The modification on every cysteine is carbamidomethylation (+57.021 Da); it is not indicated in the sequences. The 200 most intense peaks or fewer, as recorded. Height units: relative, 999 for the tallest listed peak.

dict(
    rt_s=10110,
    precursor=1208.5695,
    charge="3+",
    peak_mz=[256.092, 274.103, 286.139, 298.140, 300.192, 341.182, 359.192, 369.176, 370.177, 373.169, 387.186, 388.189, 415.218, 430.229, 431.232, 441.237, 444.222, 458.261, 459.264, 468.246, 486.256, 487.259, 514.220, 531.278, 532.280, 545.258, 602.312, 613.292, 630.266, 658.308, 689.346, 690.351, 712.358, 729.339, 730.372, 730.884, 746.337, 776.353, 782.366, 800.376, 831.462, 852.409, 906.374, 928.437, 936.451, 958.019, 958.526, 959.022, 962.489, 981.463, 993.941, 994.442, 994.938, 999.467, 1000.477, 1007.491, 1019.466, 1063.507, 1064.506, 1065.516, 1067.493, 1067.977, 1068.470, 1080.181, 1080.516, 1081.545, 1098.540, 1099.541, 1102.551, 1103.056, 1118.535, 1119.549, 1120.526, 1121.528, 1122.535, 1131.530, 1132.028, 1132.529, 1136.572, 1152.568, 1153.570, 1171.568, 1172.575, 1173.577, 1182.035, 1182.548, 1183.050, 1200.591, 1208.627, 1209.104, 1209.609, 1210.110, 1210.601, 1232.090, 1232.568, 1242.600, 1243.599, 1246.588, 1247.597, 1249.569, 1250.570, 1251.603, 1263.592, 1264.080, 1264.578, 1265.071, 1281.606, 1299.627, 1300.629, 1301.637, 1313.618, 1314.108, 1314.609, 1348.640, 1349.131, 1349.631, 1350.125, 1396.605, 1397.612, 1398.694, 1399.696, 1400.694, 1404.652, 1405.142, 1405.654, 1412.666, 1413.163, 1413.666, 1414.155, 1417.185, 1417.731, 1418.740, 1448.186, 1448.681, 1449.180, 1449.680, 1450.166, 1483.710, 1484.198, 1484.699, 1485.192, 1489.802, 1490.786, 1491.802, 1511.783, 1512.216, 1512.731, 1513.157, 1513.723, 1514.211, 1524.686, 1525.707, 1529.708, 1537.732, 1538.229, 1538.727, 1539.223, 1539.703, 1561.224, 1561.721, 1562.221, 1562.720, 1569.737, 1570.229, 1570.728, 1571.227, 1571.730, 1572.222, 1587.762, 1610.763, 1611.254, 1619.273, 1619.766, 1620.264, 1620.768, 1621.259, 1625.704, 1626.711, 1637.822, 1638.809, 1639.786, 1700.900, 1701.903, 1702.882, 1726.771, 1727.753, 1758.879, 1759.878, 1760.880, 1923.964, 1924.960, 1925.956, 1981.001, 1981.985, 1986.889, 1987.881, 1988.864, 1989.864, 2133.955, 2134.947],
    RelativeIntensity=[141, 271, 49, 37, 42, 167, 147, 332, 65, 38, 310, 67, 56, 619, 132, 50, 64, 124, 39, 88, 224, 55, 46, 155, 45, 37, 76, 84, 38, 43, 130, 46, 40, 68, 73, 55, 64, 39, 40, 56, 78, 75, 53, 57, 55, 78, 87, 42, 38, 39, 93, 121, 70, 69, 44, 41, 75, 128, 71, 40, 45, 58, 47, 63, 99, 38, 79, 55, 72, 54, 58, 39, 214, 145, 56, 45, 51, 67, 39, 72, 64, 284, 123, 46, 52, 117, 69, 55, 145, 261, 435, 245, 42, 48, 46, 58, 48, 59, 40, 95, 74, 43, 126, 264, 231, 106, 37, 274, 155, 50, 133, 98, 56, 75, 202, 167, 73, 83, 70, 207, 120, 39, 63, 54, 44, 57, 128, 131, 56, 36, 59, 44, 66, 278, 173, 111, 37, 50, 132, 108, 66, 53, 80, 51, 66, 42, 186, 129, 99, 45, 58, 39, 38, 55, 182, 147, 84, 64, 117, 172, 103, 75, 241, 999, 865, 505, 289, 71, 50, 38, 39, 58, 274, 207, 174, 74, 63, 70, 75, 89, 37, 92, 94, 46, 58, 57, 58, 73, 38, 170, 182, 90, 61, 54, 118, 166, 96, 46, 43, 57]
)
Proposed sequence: ADSLVN[+0.9840]GAAQAVYTKFPYTTQM[+15.9949]EGPNYSATPEGK (fairly high)
Modifications: deamidation on N6 and oxidation on M22 | Formula: C159H239N39O56S | Monoisotopic mass: 3622.6774 Da | Mass error: +2.6 ppm | Share of listed intensity explained: 40% | Backbone bonds with an ion: 26 of 33
Ion assignments: b3-H2O 256.09, b3 274.10, internal SLV 300.19, a4 359.19, b4-H2O 369.18, b4-H2O 13C 370.18, b4 387.19, b4 13C 388.19, internal DSLV 415.22, y4 430.23, y4 13C 431.23, a5 458.26, a5 13C 459.26, b5-H2O 468.25, b5 486.26, b5 13C 487.26, y5 531.28, y5 13C 532.28, y6 602.31, b7 658.31, y7 689.35, y7 13C 690.35, b8 729.34, b9-H2O 782.37, b9 800.38, y8 852.41, b10 928.44, b11-H2O 981.46, y18²⁺ 993.94, y18²⁺ 13C 994.44, y18²⁺ 13C2 994.94, b11 999.47, b11 13C 1000.48, y10 1063.51, y10 13C 1064.51, y10 13C2 1065.52, y19²⁺ 1067.49, b12 1098.54, b12 13C 1099.54, y11 1120.53, y11 13C 1121.53, y11 13C2 1122.54, y20²⁺ 1131.53, y20²⁺ 13C 1132.03, y20²⁺ 13C2 1132.53, y21²⁺ 1182.04, y12-NH3 1232.57, y12 1249.57, y12 13C 1250.57, y22²⁺ 1263.59, y24²⁺ 1348.64, y24²⁺ 13C 1349.13, y24²⁺ 13C2 1349.63, y24²⁺ 13C3 1350.13, y13 1396.61, y13 13C 1397.61, y25²⁺ 1412.67, y25²⁺ 13C 1413.16, y25²⁺ 13C2 1413.67, y25²⁺ 13C3 1414.16, y26²⁺ 1448.19, y27²⁺ 1483.71, y28²⁺ 1512.22, y14 1524.69, y29-CH4SO²⁺ 1537.73, b29-H2O²⁺ 1538.23, b29-H2O²⁺ 13C 1538.73, b29-H2O²⁺ 13C2 1539.22, y29-NH3²⁺ 1561.22, y15-CH4SO 1561.72, y15-CH4SO 13C 1562.72, y29²⁺ 1569.74, y30-NH3²⁺ 1610.76, y30-NH3²⁺ 13C 1611.25, y30²⁺ 1619.27, y15 1625.70, y15 13C 1626.71, b16 1637.82, y16 1726.77, b19-H2O 1981.00, y18 1986.89, y18 13C 1987.88, y19 2133.96, y19 13C 2134.95

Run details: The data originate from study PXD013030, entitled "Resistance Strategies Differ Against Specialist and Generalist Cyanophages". Experimental condition: organism: Synechococcus; treatment: cyanophage infection. The peptides come from proteins digested with trypsin. Fragmentation was carried out by HCD, with Q Exactive as the instrument.